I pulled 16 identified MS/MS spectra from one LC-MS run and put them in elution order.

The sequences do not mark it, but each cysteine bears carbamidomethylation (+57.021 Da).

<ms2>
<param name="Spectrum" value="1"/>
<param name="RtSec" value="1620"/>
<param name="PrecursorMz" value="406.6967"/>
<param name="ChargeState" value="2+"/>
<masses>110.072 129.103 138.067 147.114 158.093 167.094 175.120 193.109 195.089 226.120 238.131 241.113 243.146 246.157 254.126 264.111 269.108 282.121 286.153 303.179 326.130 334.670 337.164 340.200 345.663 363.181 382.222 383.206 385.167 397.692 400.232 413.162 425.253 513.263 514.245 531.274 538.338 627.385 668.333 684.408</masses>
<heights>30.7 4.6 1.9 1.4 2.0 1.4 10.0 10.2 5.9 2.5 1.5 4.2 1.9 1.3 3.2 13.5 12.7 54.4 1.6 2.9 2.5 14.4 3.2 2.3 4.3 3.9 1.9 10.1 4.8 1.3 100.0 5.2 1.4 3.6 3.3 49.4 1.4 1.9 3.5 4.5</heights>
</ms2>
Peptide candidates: {"SGHMPGAR": 0.99}
Precursor mass error: +3.6 ppm | Cleavages seen: 7 of 7 | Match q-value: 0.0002 | From protein: 3-mercaptopyruvate sulfurtransferase (sseA, Q2K9B8)
Peak identities: 110.07 imm(H), 158.09 y1-NH3, 167.09 internal GH-CO, 175.12 y1, 195.09 internal GH, 226.12 internal PGA, 241.11 internal HM-CO, 246.16 y2, 254.13 a3, 264.11 b3-H2O, 269.11 internal HM, 282.12 b3, 286.15 y3-NH3, 303.18 y3, 326.13 internal GHM, 334.67 y6++, 363.18 y7++, 382.22 y4-H2O, 383.21 y4-NH3, 385.17 a4, 397.69 parent-H2O++, 400.23 y4, 413.16 b4, 514.25 y5-NH3, 531.27 y5, 668.33 y6

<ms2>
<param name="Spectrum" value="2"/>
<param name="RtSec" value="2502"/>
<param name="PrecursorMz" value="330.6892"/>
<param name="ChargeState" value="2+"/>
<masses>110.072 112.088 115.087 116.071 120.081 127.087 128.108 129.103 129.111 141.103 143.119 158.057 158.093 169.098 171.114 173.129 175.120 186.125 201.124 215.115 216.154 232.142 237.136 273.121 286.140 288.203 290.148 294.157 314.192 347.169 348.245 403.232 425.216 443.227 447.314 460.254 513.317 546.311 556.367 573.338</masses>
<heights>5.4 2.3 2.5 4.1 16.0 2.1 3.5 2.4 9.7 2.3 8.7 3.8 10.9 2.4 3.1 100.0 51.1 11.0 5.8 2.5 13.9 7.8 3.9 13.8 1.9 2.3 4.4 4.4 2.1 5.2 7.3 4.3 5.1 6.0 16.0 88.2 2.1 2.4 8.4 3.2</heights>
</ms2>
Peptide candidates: {"SLGQGAK": 0.95}
Precursor mass error: +5.5 ppm | Cleavages seen: 4 of 6 | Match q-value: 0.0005 | From protein: Hypothetical conserved protein (RHE_CH02172, Q2K882)
Peak identities: 129.10 y1-H2O, 143.12 internal LG-CO, 171.11 internal LG, 173.13 a2, 201.12 b2, 403.23 y4, 425.22 b5-H2O, 443.23 b5, 460.25 y5, 573.34 y6

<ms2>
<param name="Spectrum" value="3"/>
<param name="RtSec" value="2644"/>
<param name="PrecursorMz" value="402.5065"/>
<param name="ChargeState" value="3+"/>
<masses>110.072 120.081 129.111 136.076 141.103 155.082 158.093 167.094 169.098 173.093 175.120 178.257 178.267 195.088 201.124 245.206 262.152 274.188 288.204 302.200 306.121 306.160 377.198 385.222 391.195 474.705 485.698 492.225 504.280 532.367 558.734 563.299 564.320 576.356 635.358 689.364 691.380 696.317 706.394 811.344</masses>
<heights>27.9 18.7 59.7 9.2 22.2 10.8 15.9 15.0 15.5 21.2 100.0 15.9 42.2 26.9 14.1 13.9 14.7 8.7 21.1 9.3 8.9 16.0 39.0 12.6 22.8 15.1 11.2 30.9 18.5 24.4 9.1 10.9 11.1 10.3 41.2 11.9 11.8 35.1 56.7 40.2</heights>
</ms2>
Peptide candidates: {"AEGHDGFDAMR": 0.99}
Precursor mass error: +3.8 ppm | Cleavages seen: 7 of 10 | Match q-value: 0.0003 | From protein: Uncharacterized protein (RHE_CH01985, Q2K8R6)
Peak identities: 110.07 imm(H), 120.08 imm(F), 158.09 y1-NH3, 167.09 internal GH-CO, 173.09 a2, 175.12 y1, 195.09 internal GH, 306.16 y2, 377.20 y3, 474.71 y8++, 492.23 y4, 558.73 y10-H2O++, 696.32 y6, 811.34 y7

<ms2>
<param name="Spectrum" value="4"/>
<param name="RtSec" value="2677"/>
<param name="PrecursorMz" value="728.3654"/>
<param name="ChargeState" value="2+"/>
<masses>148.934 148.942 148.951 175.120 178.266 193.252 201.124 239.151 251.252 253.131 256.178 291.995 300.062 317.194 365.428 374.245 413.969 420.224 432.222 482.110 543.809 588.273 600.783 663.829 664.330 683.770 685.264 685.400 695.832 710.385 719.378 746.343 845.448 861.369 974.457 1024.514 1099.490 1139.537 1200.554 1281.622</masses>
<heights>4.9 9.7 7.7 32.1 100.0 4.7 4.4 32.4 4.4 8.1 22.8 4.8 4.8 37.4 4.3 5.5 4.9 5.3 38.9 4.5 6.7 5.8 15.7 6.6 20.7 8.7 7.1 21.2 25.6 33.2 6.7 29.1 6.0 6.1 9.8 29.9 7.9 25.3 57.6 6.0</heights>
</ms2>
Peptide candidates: {"VRPEIDQADDAAR": 0.99}
Precursor mass error: +3.3 ppm | Cleavages seen: 7 of 12 | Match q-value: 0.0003 | From protein: Uncharacterized protein (GGE46_005697, A0A7W7EH25)
Peak identities: 175.12 y1, 239.15 b2-NH3, 256.18 b2, 317.19 y3, 432.22 y4, 600.78 y11++, 710.39 b6, 746.34 y7, 861.37 y8, 974.46 y9, 1024.51 b9, 1139.54 b10, 1200.55 y11, 1281.62 b12

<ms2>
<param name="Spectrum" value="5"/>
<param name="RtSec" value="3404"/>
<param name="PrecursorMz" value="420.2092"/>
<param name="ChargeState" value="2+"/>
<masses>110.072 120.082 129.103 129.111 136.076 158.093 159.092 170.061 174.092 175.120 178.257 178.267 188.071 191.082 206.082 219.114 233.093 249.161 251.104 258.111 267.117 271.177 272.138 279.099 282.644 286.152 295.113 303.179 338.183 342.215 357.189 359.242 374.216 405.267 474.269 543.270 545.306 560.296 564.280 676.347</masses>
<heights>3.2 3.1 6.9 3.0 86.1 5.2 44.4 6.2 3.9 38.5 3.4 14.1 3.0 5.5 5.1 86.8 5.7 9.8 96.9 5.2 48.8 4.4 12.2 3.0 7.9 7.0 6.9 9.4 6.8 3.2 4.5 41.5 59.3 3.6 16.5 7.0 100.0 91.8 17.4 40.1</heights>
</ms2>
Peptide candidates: {"YMADALR": 0.99}
Precursor mass error: +3.7 ppm | Cleavages seen: 5 of 6 | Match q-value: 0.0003 | From protein: 3-phosphoshikimate 1-carboxyvinyltransferase (aroA, Q2KBU1)
Peak identities: 136.08 imm(Y), 158.09 y1-NH3, 175.12 y1, 258.11 internal ADA, 267.12 a2, 271.18 y2-NH3, 295.11 b2, 342.22 y3-NH3, 359.24 y3, 474.27 y4, 545.31 y5, 676.35 y6

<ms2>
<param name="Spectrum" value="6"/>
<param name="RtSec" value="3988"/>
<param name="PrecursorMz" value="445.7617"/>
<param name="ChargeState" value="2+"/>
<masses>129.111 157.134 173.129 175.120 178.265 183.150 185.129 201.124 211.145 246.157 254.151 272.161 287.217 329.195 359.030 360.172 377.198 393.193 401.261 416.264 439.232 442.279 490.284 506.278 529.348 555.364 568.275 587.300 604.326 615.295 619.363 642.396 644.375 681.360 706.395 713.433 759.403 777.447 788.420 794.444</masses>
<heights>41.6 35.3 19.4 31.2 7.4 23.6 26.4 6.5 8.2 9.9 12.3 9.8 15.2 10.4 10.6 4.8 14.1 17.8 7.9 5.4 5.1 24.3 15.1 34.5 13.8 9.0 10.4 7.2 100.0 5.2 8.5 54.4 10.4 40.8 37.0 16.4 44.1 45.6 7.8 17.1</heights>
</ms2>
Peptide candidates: {"LASIIAM(ox)R": 0.99}
Precursor mass error: +3.7 ppm | Cleavages seen: 5 of 7 | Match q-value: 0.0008 | From protein: Large ribosomal subunit protein uL13 (rplM, Q2K9W3)
Peak identities: 157.13 a2, 175.12 y1, 185.13 b2, 254.15 b3-H2O, 272.16 b3, 329.20 y3-CH4SO, 393.19 y3, 442.28 y4-CH4SO, 506.28 y4, 555.36 y5-CH4SO, 619.36 y5, 642.40 y6-CH4SO, 706.40 y6, 713.43 y7-CH4SO

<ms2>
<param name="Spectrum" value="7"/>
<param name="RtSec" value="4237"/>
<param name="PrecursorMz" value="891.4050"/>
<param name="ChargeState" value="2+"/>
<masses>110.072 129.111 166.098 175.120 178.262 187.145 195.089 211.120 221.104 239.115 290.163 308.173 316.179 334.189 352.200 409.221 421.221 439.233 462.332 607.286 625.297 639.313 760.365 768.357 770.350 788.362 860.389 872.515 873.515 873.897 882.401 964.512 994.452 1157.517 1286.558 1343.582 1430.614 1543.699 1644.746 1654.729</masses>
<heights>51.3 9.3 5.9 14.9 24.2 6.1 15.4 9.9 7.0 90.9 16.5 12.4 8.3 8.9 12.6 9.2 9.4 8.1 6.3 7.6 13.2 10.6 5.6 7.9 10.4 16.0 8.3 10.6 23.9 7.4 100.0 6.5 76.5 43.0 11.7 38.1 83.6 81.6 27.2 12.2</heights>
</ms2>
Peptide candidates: {"HTISGEYPEETESFR": 0.99}
Precursor mass error: +2.8 ppm | Cleavages seen: 11 of 14 | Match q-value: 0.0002 | From protein: Glutamine synthetase protein (glnA1, Q2KCB4)
Peak identities: 110.07 imm(H), 175.12 y1, 211.12 a2, 221.10 b2-H2O, 239.12 b2, 334.19 b3-H2O, 352.20 b3, 409.22 y3, 421.22 b4-H2O, 439.23 b4, 607.29 b6-H2O, 625.30 b6, 639.31 y5, 760.37 a7, 768.36 y6, 770.35 b7-H2O, 788.36 b7, 882.40 parent-H2O++, 994.45 y8, 1157.52 y9, 1286.56 y10, 1343.58 y11, 1430.61 y12, 1543.70 y13, 1644.75 y14

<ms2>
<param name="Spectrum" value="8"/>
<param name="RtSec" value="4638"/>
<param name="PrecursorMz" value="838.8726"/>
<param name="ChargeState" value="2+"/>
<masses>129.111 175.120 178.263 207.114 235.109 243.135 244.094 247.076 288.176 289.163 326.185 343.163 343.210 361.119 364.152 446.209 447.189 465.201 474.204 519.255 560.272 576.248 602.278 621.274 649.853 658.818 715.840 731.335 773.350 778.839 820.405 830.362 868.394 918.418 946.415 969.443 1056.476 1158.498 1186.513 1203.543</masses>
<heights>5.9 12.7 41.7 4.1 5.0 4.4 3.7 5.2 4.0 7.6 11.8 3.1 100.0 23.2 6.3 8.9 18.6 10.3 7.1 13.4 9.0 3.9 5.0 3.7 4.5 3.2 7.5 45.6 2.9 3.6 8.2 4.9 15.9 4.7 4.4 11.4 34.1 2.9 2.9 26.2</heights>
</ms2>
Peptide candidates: {"MDNLFSTHPDTENR": 0.99}
Precursor mass error: +2.7 ppm | Cleavages seen: 11 of 13 | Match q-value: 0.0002 | From protein: Protease HtpX homolog (htpX, Q2K2T3)
Peak identities: 175.12 y1, 207.11 internal FS-CO, 235.11 internal FS, 244.09 internal EN, 247.08 b2, 289.16 y2, 343.16 internal DNL, 361.12 b3, 446.21 a4, 465.20 b8-NH3++, 474.20 b4, 519.26 y4, 602.28 y10++, 621.27 b5, 658.82 y11++, 715.84 y12++, 731.34 y6, 773.35 y13++, 830.36 parent-NH3++, 868.39 y7, 918.42 a8, 946.42 b8, 969.44 y8, 1056.48 y9, 1158.50 b10, 1186.51 y10-NH3, 1203.54 y10

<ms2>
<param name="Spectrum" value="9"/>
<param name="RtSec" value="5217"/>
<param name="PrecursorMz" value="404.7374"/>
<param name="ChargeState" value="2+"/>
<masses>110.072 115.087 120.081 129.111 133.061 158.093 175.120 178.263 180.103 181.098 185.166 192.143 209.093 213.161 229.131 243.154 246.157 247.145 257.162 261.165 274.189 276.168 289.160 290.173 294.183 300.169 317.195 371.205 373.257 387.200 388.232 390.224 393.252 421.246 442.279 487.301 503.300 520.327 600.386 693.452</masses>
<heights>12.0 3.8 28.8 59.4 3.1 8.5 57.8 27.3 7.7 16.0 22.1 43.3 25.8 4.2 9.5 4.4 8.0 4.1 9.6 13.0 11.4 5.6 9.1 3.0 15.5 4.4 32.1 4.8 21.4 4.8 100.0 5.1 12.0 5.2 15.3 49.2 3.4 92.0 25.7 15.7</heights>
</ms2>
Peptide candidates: {"(pyro)-QPIVAAAR": 0.99}
Precursor mass error: -0.0 ppm | Cleavages seen: 6 of 7 | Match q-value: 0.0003 | From protein: Small ribosomal subunit protein uS9 (rpsI, Q2K9W4)
Peak identities: 158.09 y1-NH3, 175.12 y1, 181.10 a2, 185.17 internal IV-CO, 209.09 b2, 213.16 internal IV, 229.13 y2-NH3, 246.16 y2, 294.18 a3, 300.17 y3-NH3, 317.20 y3, 371.21 y4-NH3, 388.23 y4, 393.25 a4, 421.25 b4, 487.30 y5, 600.39 y6

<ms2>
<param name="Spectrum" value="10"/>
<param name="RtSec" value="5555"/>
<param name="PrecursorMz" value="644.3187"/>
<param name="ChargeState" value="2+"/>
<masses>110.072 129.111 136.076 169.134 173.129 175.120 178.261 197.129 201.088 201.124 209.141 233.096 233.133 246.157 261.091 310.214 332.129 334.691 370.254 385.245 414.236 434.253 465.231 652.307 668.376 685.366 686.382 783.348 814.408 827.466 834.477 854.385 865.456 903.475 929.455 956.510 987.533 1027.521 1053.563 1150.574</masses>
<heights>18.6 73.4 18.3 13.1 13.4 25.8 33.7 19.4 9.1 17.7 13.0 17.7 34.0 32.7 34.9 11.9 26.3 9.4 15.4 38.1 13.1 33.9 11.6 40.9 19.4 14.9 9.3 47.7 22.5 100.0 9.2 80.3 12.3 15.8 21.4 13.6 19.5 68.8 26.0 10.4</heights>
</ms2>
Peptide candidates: {"MEAEPEAELIR": 0.90}
Precursor mass error: +4.0 ppm | Cleavages seen: 4 of 10 | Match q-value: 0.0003 | From protein: Glycolate oxidase subunit E protein (glcE, Q2KC16)
Peak identities: 175.12 y1, 233.10 a2, 261.09 b2, 332.13 b3, 414.24 y7++, 827.47 y7, 956.51 y8

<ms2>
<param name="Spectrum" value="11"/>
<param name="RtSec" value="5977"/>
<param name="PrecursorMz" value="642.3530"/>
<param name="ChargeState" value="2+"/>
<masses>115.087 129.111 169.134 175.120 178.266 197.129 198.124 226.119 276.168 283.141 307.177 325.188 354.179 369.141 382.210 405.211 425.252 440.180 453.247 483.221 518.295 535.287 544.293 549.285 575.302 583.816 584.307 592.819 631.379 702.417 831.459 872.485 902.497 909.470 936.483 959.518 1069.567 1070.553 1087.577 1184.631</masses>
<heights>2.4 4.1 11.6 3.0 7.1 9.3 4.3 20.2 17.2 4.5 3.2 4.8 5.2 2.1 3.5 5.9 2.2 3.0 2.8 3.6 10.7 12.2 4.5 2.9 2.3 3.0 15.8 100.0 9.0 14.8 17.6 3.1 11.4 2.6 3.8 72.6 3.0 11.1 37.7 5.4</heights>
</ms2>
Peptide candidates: {"VPQGAEALLETR": 0.99}
Precursor mass error: +2.6 ppm | Cleavages seen: 11 of 11 | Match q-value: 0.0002 | From protein: Phosphatase protein (RHE_CH03318, Q2K504)
Peak identities: 169.13 a2, 175.12 y1, 197.13 b2, 198.12 internal PQ-CO, 226.12 internal PQ, 276.17 y2, 283.14 internal PQG, 307.18 b3-H2O, 325.19 b3, 354.18 internal PQGA, 382.21 b4, 405.21 y3, 425.25 a5, 453.25 b5, 483.22 internal PQGAE, 518.30 y4, 535.29 y10-H2O++, 544.29 y10++, 583.82 y11-H2O++, 584.31 y11-NH3++, 592.82 y11++, 631.38 y5, 702.42 y6, 831.46 y7, 902.50 y8, 959.52 y9, 1069.57 y10-H2O, 1070.55 y10-NH3, 1087.58 y10, 1184.63 y11

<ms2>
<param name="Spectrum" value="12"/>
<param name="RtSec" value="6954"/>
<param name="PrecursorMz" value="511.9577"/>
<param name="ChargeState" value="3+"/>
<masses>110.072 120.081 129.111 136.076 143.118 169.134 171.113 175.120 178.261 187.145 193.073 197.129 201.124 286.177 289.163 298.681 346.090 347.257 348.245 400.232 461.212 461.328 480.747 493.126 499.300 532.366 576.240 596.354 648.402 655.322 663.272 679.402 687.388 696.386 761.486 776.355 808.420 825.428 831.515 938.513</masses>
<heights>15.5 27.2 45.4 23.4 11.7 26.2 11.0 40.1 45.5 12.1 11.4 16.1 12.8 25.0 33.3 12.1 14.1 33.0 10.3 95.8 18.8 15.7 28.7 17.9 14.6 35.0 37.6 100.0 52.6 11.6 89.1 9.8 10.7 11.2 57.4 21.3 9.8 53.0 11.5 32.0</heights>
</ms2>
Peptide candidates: {"VALGHFAELPVPQR": 0.99}
Precursor mass error: +3.2 ppm | Cleavages seen: 7 of 13 | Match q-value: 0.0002 | From protein: Probable RNA polymerase sigma factor protein, ECF family (RHE_CH01118, Q2KB61)
Peak identities: 110.07 imm(H), 120.08 imm(F), 143.12 a2, 171.11 b2, 175.12 y1, 298.68 y5++, 400.23 y3, 499.30 y4, 596.35 y5, 696.39 b7, 825.43 b8, 938.51 b9

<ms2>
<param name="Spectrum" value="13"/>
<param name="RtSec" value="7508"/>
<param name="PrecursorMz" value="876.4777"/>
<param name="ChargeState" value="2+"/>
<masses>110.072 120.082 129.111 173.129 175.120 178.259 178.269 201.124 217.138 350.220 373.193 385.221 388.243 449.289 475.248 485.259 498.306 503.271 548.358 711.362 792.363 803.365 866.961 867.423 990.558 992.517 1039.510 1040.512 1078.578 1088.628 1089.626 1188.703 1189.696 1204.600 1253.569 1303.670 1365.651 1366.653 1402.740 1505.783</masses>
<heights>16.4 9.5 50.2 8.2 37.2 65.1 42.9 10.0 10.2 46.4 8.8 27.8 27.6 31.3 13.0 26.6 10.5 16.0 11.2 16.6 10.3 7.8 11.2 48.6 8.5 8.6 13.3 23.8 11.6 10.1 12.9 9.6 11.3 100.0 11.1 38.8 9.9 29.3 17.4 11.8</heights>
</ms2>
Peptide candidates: {"VLHVVPDNVSEGALFR": 0.90}
Precursor mass error: +2.4 ppm | Cleavages seen: 5 of 15 | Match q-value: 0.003 | From protein: Metal-dependent hydrolase protein (RHE_PE00433, Q2JZW5)
Peak identities: 110.07 imm(H), 120.08 imm(F), 175.12 y1, 350.22 b3, 449.29 b4, 548.36 b5, 992.52 y9, 1204.60 y11, 1303.67 y12, 1402.74 y13
Probable co-eluting peptide: RIDLPEEADFQFNR (2+, m/z 875.44): 385.22 b3, 498.31 b4, 711.36 y5, 1039.51 b9, 1365.65 y11

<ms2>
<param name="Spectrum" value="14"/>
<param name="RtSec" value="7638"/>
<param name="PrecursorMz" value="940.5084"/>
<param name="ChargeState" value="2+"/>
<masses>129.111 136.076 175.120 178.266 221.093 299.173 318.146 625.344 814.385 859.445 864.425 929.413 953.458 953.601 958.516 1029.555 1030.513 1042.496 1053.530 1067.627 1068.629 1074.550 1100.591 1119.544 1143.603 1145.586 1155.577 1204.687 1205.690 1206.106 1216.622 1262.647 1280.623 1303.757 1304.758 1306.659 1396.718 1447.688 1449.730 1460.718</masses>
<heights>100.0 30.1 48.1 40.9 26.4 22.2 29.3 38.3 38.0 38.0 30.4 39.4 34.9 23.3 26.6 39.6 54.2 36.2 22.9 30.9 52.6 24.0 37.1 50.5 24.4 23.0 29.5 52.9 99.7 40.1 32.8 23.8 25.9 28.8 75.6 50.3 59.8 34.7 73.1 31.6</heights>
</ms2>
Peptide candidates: {"AYDQVVHDVAIQGLPVR": 0.90}
Precursor mass error: +3.7 ppm | Cleavages seen: 4 of 16 | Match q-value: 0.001 | From protein: 1-deoxy-D-xylulose-5-phosphate synthase (dxs, Q2KBR2)
Peak identities: 136.08 imm(Y), 175.12 y1, 1067.63 y10, 1204.69 y11, 1303.76 y12

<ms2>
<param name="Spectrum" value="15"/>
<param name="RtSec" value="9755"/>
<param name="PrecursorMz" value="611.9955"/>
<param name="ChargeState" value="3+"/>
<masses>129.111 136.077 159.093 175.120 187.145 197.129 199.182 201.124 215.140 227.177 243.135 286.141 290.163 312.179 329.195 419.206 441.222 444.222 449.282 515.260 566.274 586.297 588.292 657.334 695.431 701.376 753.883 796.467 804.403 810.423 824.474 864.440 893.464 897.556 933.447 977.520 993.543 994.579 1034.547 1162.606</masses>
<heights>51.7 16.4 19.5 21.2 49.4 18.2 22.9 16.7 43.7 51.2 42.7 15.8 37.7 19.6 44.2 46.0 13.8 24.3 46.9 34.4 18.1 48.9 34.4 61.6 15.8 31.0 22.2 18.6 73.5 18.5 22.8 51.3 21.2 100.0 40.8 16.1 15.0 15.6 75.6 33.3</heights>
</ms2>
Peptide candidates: {"LTLGTWQGLYLFEHR": 0.99}
Precursor mass error: +4.0 ppm | Cleavages seen: 11 of 14 | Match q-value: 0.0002 | From protein: Hypothetical conserved protein (RHE_CH02938, Q2K631)
Peak identities: 136.08 imm(Y), 159.09 imm(W), 175.12 y1, 187.15 a2, 197.13 b2-H2O, 215.14 b2, 312.18 y2, 441.22 y3, 588.29 y4, 701.38 y5, 753.88 y12++, 810.42 y13++, 864.44 y6, 977.52 y7, 1034.55 y8, 1162.61 y9

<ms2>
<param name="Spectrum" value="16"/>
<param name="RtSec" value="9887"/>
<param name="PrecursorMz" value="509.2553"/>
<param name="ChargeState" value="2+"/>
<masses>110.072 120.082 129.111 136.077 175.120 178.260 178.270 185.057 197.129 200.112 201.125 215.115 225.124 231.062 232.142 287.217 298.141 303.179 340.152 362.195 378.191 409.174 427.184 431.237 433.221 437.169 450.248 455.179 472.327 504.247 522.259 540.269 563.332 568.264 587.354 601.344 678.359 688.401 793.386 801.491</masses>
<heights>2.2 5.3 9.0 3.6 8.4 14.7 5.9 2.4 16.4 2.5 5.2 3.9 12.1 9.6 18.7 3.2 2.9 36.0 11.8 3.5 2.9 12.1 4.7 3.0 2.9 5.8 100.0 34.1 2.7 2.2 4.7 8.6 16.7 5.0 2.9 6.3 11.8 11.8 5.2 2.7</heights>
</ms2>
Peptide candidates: {"(pyro)-QLDDIFAGR": 0.99}
Precursor mass error: +3.3 ppm | Cleavages seen: 7 of 8 | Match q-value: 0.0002 | From protein: Alanine dehydrogenase (aldA, Q2K9C1)
Peak identities: 120.08 imm(F), 175.12 y1, 197.13 a2, 215.12 y2-NH3, 225.12 b2, 231.06 internal DD, 232.14 y2, 303.18 y3, 340.15 b3, 427.18 a4, 433.22 y4-NH3, 437.17 b4-H2O, 450.25 y4, 455.18 b4, 540.27 a5, 563.33 y5, 568.26 b5, 678.36 y6, 793.39 y7

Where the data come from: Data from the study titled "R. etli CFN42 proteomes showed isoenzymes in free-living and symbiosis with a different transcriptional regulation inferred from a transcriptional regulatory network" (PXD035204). Source organism: Rhizobium etli CFN 42. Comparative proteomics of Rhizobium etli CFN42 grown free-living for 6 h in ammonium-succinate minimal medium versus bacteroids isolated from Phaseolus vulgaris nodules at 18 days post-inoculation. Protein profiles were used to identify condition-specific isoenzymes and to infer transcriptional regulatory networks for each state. Cells lysed in urea/CHAPS, reduced, alkylated with IAA, ethanol-precipitated, lysines chemically acetylated, trypsin-digested, SDC removed; nano-LC-MS/MS on Orbitrap, MaxQuant label-free identification. Sample conditions: strain: CFN42; material: bacteroids from root nodules; setting: symbiosis with Phaseolus vulgaris; time: 18 days post-inoculation. Cleaved with trypsin. Spectra were acquired by HCD fragmentation; the instrument was LTQ.